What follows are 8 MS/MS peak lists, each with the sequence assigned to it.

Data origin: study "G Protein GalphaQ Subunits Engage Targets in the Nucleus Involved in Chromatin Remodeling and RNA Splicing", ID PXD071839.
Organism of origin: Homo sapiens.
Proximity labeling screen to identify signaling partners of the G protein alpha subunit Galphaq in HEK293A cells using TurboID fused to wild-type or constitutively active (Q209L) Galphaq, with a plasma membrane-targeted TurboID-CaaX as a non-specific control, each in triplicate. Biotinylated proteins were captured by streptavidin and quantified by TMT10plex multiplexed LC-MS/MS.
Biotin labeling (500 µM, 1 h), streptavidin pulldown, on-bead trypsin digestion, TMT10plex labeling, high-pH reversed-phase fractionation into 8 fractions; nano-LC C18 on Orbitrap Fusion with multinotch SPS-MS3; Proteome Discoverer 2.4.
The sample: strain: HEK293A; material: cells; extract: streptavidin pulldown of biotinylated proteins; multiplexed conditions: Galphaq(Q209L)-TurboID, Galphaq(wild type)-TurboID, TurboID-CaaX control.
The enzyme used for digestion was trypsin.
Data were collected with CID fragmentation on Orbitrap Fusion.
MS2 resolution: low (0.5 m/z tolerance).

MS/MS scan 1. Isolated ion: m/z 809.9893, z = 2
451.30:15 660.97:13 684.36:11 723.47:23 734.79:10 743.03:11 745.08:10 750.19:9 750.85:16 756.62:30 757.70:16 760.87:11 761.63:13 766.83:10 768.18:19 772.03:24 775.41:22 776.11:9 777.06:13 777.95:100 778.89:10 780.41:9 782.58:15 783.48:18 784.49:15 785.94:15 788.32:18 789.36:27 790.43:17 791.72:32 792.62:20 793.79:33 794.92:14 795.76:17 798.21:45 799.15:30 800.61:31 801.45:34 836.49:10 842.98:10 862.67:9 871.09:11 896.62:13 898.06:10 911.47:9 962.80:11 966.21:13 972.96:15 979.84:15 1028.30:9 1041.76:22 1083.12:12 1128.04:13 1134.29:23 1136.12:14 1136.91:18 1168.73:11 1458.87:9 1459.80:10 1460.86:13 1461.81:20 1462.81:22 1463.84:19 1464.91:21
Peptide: (tmtpro)-HLEVISGQK(tmtpro)
Confidence: probable, 90%
Other candidates: none found
Chemical formula: C60[13C]14H125N15[15N]4O20
Precursor error: -3.6 ppm
Matched intensity: 12%
Protein match: Protein CIP2A (CIP2A, Q8TCG1)
Residues whose order the peaks leave open: H1-E3, S6-Q8
Fragment matches:
451.30 15 y1
660.97 13 ?
684.36 11 b3
723.47 23 y4
734.79 10 ?
743.03 11 ?
745.08 10 ?
750.19 9 ?
750.85 16 ?
756.62 30 ?
757.70 16 ?
760.87 11 ?
761.63 13 ?
766.83 10 ?
768.18 19 ?
772.03 24 ?
775.41 22 ?
776.11 9 ?
777.06 13 ?
777.95 100 ?
778.89 10 ?
780.41 9 ?
782.58 15 ?
783.48 18 b4
784.49 15 ?
785.94 15 ?
788.32 18 ?
789.36 27 ?
790.43 17 ?
791.72 32 ?
792.62 20 ?
793.79 33 ?
794.92 14 ?
795.76 17 ?
798.21 45 ?
799.15 30 ?
800.61 31 ?
801.45 34 precursor-H2O(2+)
836.49 10 y5
842.98 10 ?
862.67 9 ?
871.09 11 ?
896.62 13 b5
898.06 10 ?
911.47 9 ?
962.80 11 ?
966.21 13 ?
972.96 15 ?
979.84 15 ?
1028.30 9 ?
1041.76 22 ?
1083.12 12 ?
1128.04 13 ?
1134.29 23 ?
1136.12 14 ?
1136.91 18 ?
1168.73 11 b8
1458.87 9 ?
1459.80 10 ?
1460.86 13 ?
1461.81 20 ?
1462.81 22 ?
1463.84 19 ?
1464.91 21 ?

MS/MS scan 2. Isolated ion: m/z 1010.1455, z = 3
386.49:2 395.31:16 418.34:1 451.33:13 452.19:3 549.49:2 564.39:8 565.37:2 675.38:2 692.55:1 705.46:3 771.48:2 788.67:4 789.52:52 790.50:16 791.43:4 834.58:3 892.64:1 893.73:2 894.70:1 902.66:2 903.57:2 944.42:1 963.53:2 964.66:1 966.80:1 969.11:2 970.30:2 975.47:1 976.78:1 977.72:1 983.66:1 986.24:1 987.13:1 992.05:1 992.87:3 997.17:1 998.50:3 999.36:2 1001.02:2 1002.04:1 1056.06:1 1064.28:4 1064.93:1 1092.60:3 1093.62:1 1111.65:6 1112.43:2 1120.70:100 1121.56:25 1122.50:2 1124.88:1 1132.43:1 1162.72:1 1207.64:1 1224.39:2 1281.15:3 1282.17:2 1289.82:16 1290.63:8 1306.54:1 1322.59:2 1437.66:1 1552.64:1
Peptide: (tmtpro)-IMGVEEEDDDDDDDDNLPQLK(tmtpro)
Confidence: confident, 99%
Other candidates: none found
Chemical formula: C113[13C]14H200N26[15N]4O52S
Precursor error: +4.9 ppm
Matched intensity: 70%
Protein match: Ankyrin repeat domain-containing protein 40 (ANKRD40, Q6AI12)
Residues whose order the peaks leave open: I1-V4, D12-N16, P18-Q19
Fragment matches:
386.49 2 ?
395.31 16 y4(2+)
418.34 1 ?
451.33 13 y1
452.19 3 y1+i
549.49 2 ?
564.39 8 y2
565.37 2 y2+i
675.38 2 ?
692.55 1 ?
705.46 3 b4
771.48 2 ?
788.67 4 ?
789.52 52 y4
790.50 16 y4+i
791.43 4 ?
834.58 3 b5
892.64 1 ?
893.73 2 ?
894.70 1 ?
902.66 2 ?
903.57 2 ?
944.42 1 ?
963.53 2 ?
964.66 1 ?
966.80 1 ?
969.11 2 y14(2+)
970.30 2 ?
975.47 1 ?
976.78 1 ?
977.72 1 ?
983.66 1 ?
986.24 1 ?
987.13 1 ?
992.05 1 ?
992.87 3 ?
997.17 1 ?
998.50 3 ?
999.36 2 ?
1001.02 2 ?
1002.04 1 ?
1056.06 1 ?
1064.28 4 b16(2+)
1064.93 1 ?
1092.60 3 b7
1093.62 1 b7+i
1111.65 6 b17-H2O(2+)
1112.43 2 ?
1120.70 100 b17(2+)
1121.56 25 ?
1122.50 2 ?
1124.88 1 ?
1132.43 1 ?
1162.72 1 ?
1207.64 1 ?
1224.39 2 ?
1281.15 3 ?
1282.17 2 ?
1289.82 16 b20(2+)
1290.63 8 ?
1306.54 1 ?
1322.59 2 ?
1437.66 1 b10
1552.64 1 b11

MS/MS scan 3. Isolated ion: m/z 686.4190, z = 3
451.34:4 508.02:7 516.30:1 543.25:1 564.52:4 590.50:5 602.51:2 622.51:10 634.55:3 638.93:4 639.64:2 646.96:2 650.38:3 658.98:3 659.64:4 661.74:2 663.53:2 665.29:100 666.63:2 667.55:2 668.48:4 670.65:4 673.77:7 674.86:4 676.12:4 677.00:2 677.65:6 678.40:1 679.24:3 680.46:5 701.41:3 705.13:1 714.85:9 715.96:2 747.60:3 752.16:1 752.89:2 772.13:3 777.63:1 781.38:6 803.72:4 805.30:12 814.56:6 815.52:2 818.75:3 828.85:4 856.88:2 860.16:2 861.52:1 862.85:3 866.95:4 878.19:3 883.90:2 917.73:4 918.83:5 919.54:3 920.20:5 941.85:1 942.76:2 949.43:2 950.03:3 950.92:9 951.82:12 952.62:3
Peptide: (tmtpro)-FK(tmtpro)M(ox)PDLHLK(tmtpro)
Confidence: probable, 90%
Other candidates: none found
Chemical formula: C77[13C]21H160N16[15N]6O22S
Precursor error: +1.3 ppm
Matched intensity: 9%
Protein match: Neuroblast differentiation-associated protein AHNAK (AHNAK, Q09666)
Residues whose order the peaks leave open: F1-D5
Fragment matches:
451.34 4 y1
508.02 7 ?
516.30 1 ?
543.25 1 ?
564.52 4 y2
590.50 5 ?
602.51 2 ?
622.51 10 b5(2+)
634.55 3 ?
638.93 4 ?
639.64 2 ?
646.96 2 ?
650.38 3 ?
658.98 3 ?
659.64 4 ?
661.74 2 ?
663.53 2 ?
665.29 100 ?
666.63 2 ?
667.55 2 ?
668.48 4 ?
670.65 4 ?
673.77 7 ?
674.86 4 ?
676.12 4 ?
677.00 2 ?
677.65 6 ?
678.40 1 ?
679.24 3 ?
680.46 5 ?
701.41 3 y3
705.13 1 ?
714.85 9 ?
715.96 2 ?
747.60 3 ?
752.16 1 ?
752.89 2 ?
772.13 3 ?
777.63 1 ?
781.38 6 ?
803.72 4 ?
805.30 12 ?
814.56 6 y4
815.52 2 y4+i
818.75 3 ?
828.85 4 ?
856.88 2 ?
860.16 2 ?
861.52 1 ?
862.85 3 ?
866.95 4 ?
878.19 3 ?
883.90 2 ?
917.73 4 ?
918.83 5 ?
919.54 3 ?
920.20 5 ?
941.85 1 ?
942.76 2 ?
949.43 2 ?
950.03 3 ?
950.92 9 ?
951.82 12 ?
952.62 3 ?

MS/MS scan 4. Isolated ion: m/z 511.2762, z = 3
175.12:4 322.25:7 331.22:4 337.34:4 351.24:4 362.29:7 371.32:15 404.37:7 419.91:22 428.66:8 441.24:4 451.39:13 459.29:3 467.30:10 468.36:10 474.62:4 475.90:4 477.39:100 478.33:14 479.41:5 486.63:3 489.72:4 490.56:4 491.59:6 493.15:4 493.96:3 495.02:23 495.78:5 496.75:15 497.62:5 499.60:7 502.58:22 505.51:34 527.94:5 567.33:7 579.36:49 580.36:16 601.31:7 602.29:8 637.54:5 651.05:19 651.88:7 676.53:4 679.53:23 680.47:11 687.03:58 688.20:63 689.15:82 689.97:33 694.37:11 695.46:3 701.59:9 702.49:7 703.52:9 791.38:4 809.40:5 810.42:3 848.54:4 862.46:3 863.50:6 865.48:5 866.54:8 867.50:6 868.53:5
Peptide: (tmtpro)-VYRDDTFVGR
Confidence: confident, 99%
Other candidates: none found
Chemical formula: C62[13C]7H107N17[15N]2O20
Precursor error: -3.1 ppm
Matched intensity: 37%
Protein match: NHS-like protein 3 (NHSL3, Q9P206)
Residues whose order the peaks leave open: none
Fragment matches:
175.12 4 y1
322.25 7 ?
331.22 4 y3
337.34 4 ?
351.24 4 ?
362.29 7 ?
371.32 15 ?
404.37 7 b1
419.91 22 b4(2+)
428.66 8 ?
441.24 4 ?
451.39 13 ?
459.29 3 ?
467.30 10 ?
468.36 10 b5-H2O(2+)
474.62 4 ?
475.90 4 ?
477.39 100 b5(2+)
478.33 14 ?
479.41 5 ?
486.63 3 ?
489.72 4 ?
490.56 4 ?
491.59 6 ?
493.15 4 ?
493.96 3 ?
495.02 23 ?
495.78 5 ?
496.75 15 ?
497.62 5 ?
499.60 7 ?
502.58 22 ?
505.51 34 precursor-H2O(3+)
527.94 5 b6(2+)
567.33 7 b2
579.36 49 y5
580.36 16 y5+i
601.31 7 b7(2+)
602.29 8 ?
637.54 5 ?
651.05 19 b8(2+)
651.88 7 ?
676.53 4 ?
679.53 23 b9(2+)
680.47 11 ?
687.03 58 ?
688.20 63 ?
689.15 82 ?
689.97 33 ?
694.37 11 y6
695.46 3 ?
701.59 9 ?
702.49 7 ?
703.52 9 ?
791.38 4 ?
809.40 5 y7
810.42 3 y7+i
848.54 4 ?
862.46 3 ?
863.50 6 ?
865.48 5 ?
866.54 8 ?
867.50 6 ?
868.53 5 ?

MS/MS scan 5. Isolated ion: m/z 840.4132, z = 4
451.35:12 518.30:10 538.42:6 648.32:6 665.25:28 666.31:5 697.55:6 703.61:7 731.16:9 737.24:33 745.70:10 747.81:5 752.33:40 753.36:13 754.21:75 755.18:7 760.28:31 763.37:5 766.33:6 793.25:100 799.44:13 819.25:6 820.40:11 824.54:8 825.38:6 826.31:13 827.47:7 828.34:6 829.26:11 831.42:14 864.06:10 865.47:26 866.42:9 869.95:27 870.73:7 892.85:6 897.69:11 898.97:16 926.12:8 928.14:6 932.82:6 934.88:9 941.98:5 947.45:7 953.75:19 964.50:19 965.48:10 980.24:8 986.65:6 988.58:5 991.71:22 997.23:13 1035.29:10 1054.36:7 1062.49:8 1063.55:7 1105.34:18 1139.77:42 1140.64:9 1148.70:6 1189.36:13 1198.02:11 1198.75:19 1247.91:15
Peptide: (tmtpro)-ALYDAELSQMQTHISDTSVVLSM(ox)DNNR
Confidence: probable, 90%
Other candidates: none found
Chemical formula: C134[13C]7H229N37[15N]2O51S2
Precursor error: +2.8 ppm
Matched intensity: 34%
Residues whose order the peaks leave open: A1-I14, D16-T17, D24-R27
Fragment matches:
451.35 12 ?
518.30 10 y4
538.42 6 ?
648.32 6 ?
665.25 28 y5
666.31 5 y5+i
697.55 6 ?
703.61 7 ?
731.16 9 ?
737.24 33 ?
745.70 10 ?
747.81 5 ?
752.33 40 y6
753.36 13 y6+i
754.21 75 ?
755.18 7 ?
760.28 31 ?
763.37 5 ?
766.33 6 ?
793.25 100 ?
799.44 13 ?
819.25 6 ?
820.40 11 b5-H2O
824.54 8 ?
825.38 6 ?
826.31 13 ?
827.47 7 ?
828.34 6 ?
829.26 11 ?
831.42 14 ?
864.06 10 ?
865.47 26 y7
866.42 9 y7+i
869.95 27 ?
870.73 7 ?
892.85 6 ?
897.69 11 ?
898.97 16 ?
926.12 8 ?
928.14 6 ?
932.82 6 ?
934.88 9 ?
941.98 5 ?
947.45 7 y8-NH3
953.75 19 b14(2+)
964.50 19 y8
965.48 10 y8+i
980.24 8 ?
986.65 6 ?
988.58 5 ?
991.71 22 ?
997.23 13 b15(2+)
1035.29 10 ?
1054.36 7 ?
1062.49 8 ?
1063.55 7 ?
1105.34 18 b17(2+)
1139.77 42 b18-H2O(2+) or y20(2+)
1140.64 9 ?
1148.70 6 b18(2+)
1189.36 13 b19-H2O(2+)
1198.02 11 b19(2+)
1198.75 19 ?
1247.91 15 b20(2+)

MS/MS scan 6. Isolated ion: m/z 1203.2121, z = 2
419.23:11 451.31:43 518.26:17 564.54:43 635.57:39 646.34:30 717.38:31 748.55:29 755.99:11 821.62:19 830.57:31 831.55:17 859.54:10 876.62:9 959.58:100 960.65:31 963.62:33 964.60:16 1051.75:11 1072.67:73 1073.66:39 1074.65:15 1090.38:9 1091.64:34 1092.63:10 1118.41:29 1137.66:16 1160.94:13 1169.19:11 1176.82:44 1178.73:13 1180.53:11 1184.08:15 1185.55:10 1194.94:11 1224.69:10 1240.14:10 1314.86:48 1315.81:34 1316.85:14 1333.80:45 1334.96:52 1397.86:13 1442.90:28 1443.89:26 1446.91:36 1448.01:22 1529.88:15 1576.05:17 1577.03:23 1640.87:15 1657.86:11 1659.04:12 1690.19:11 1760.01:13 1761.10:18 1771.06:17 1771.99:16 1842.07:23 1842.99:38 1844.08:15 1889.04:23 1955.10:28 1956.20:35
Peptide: (tmtpro)-NVQALEIELQSQLALK(tmtpro)
Confidence: confident, 99%
Other candidates: none found
Chemical formula: C95[13C]14H187N23[15N]4O32
Precursor error: -3.7 ppm
Matched intensity: 71%
Protein match: Keratin, type I cytoskeletal 10 (KRT10, P13645)
Residues whose order the peaks leave open: E8-L9
Fragment matches:
419.23 11 b1
451.31 43 y1
518.26 17 b2
564.54 43 y2
635.57 39 y3
646.34 30 b3
717.38 31 b4
748.55 29 y4
755.99 11 ?
821.62 19 ?
830.57 31 b5
831.55 17 b5+i
859.54 10 y5-NH3
876.62 9 y5
959.58 100 b6
960.65 31 b6+i
963.62 33 y6
964.60 16 y6+i
1051.75 11 ?
1072.67 73 b7
1073.66 39 b7+i
1074.65 15 ?
1090.38 9 ?
1091.64 34 y7
1092.63 10 y7+i
1118.41 29 ?
1137.66 16 ?
1160.94 13 ?
1169.19 11 ?
1176.82 44 ?
1178.73 13 ?
1180.53 11 ?
1184.08 15 ?
1185.55 10 ?
1194.94 11 ?
1224.69 10 ?
1240.14 10 ?
1314.86 48 b9
1315.81 34 b9+i
1316.85 14 ?
1333.80 45 y9
1334.96 52 ?
1397.86 13 ?
1442.90 28 b10
1443.89 26 b10+i
1446.91 36 y10
1448.01 22 y10+i
1529.88 15 b11
1576.05 17 y11
1577.03 23 ?
1640.87 15 b12-NH3
1657.86 11 b12
1659.04 12 b12+i
1690.19 11 ?
1760.01 13 y13
1761.10 18 y13+i
1771.06 17 b13
1771.99 16 b13+i
1842.07 23 b14
1842.99 38 ?
1844.08 15 ?
1889.04 23 ?
1955.10 28 b15
1956.20 35 b15+i

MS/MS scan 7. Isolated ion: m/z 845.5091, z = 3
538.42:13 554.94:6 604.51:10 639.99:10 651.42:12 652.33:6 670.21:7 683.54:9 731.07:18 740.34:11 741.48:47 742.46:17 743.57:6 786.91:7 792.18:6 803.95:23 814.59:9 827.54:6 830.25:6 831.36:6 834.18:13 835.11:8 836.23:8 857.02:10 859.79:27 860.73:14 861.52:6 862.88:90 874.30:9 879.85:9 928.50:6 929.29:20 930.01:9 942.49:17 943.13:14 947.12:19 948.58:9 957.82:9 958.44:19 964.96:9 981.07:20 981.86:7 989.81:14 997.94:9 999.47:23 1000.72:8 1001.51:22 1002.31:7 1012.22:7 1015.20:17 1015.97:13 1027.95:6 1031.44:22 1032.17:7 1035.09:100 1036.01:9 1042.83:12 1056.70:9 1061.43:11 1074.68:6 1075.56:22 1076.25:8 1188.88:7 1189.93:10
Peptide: (tmtpro)-K(tmtpro)SAVNVASIQNYLSK(tmtpro)
Confidence: confident, 99%
Other candidates: none found
Chemical formula: C95[13C]21H195N23[15N]6O32
Precursor error: +0.2 ppm
Matched intensity: 19%
Protein match: NBAS subunit of NRZ tethering complex (NBAS, A2RRP1)
Residues whose order the peaks leave open: K1-N5
Fragment matches:
538.42 13 y2
554.94 6 b5(2+)
604.51 10 b6(2+)
639.99 10 b7(2+)
651.42 12 y3
652.33 6 y3+i
670.21 7 ?
683.54 9 b8(2+)
731.07 18 ?
740.34 11 b9(2+)
741.48 47 ?
742.46 17 ?
743.57 6 ?
786.91 7 ?
792.18 6 ?
803.95 23 b10(2+)
814.59 9 y4
827.54 6 ?
830.25 6 ?
831.36 6 ?
834.18 13 ?
835.11 8 ?
836.23 8 ?
857.02 10 ?
859.79 27 ?
860.73 14 ?
861.52 6 ?
862.88 90 ?
874.30 9 ?
879.85 9 ?
928.50 6 y5
929.29 20 ?
930.01 9 ?
942.49 17 b12(2+)
943.13 14 ?
947.12 19 ?
948.58 9 ?
957.82 9 ?
958.44 19 ?
964.96 9 ?
981.07 20 ?
981.86 7 ?
989.81 14 ?
997.94 9 ?
999.47 23 b13(2+)
1000.72 8 ?
1001.51 22 ?
1002.31 7 ?
1012.22 7 ?
1015.20 17 ?
1015.97 13 ?
1027.95 6 ?
1031.44 22 ?
1032.17 7 ?
1035.09 100 ?
1036.01 9 ?
1042.83 12 b14(2+)
1056.70 9 y6
1061.43 11 ?
1074.68 6 ?
1075.56 22 ?
1076.25 8 ?
1188.88 7 ?
1189.93 10 ?

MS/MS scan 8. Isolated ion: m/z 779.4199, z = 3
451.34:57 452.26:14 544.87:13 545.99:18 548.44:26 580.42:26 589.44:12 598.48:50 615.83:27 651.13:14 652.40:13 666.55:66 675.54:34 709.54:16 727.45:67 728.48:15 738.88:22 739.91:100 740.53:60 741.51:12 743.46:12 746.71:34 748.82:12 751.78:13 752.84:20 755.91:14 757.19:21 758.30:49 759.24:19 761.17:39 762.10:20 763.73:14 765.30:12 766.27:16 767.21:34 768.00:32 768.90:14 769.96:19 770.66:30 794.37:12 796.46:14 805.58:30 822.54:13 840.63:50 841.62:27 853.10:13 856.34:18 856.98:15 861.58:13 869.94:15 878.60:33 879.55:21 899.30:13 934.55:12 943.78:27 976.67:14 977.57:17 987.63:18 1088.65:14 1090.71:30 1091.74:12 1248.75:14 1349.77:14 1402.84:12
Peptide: (tmtpro)-SLGGNDELSATFLEM(ox)K(tmtpro)
Confidence: confident, 99%
Other candidates: none found
Chemical formula: C89[13C]14H168N20[15N]4O34S
Precursor error: +6.5 ppm
Matched intensity: 46%
Residues whose order the peaks leave open: S1-E7
Fragment matches:
451.34 57 y1
452.26 14 y1+i
544.87 13 y6(2+)
545.99 18 b8(2+)
548.44 26 ?
580.42 26 ?
589.44 12 b9(2+)
598.48 50 y2
615.83 27 ?
651.13 14 ?
652.40 13 ?
666.55 66 b11-H2O(2+)
675.54 34 b11(2+)
709.54 16 ?
727.45 67 y3
728.48 15 y3+i
738.88 22 ?
739.91 100 b12-H2O(2+)
740.53 60 ?
741.51 12 ?
743.46 12 ?
746.71 34 ?
748.82 12 ?
751.78 13 ?
752.84 20 ?
755.91 14 ?
757.19 21 ?
758.30 49 ?
759.24 19 ?
761.17 39 ?
762.10 20 ?
763.73 14 ?
765.30 12 ?
766.27 16 ?
767.21 34 ?
768.00 32 ?
768.90 14 ?
769.96 19 ?
770.66 30 ?
794.37 12 ?
796.46 14 ?
805.58 30 b13(2+)
822.54 13 y4-H2O
840.63 50 y4
841.62 27 y4+i
853.10 13 ?
856.34 18 ?
856.98 15 ?
861.58 13 ?
869.94 15 ?
878.60 33 ?
879.55 21 ?
899.30 13 ?
934.55 12 b15-H2O(2+)
943.78 27 b15(2+)
976.67 14 ?
977.57 17 b7
987.63 18 y5
1088.65 14 y6
1090.71 30 b8
1091.74 12 b8+i
1248.75 14 b10
1349.77 14 b11
1402.84 12 ?